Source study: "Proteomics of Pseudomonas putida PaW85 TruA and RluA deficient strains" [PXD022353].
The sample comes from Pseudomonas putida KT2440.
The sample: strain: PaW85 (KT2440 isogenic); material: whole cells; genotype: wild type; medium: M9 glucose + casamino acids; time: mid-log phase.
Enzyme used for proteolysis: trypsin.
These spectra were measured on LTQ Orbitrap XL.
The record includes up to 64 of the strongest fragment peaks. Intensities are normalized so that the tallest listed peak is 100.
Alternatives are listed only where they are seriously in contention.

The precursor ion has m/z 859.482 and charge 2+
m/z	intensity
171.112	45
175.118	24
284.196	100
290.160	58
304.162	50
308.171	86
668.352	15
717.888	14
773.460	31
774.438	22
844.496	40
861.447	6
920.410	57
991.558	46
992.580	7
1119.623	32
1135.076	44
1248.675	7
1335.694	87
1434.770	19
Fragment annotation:
171.112 → b2
175.118 → y1
284.196 → b3
668.352 → y12++
717.888 → y13++
773.460 → y7
774.438 → y14++
844.496 → y8
991.558 → y9
1119.623 → y10
1248.675 → y11
1335.694 → y12
1434.770 → y13
Putative peptide: AVIVSEQFAGLNSVKR 70%; else AVLVSEQFAGLNSVKR 25%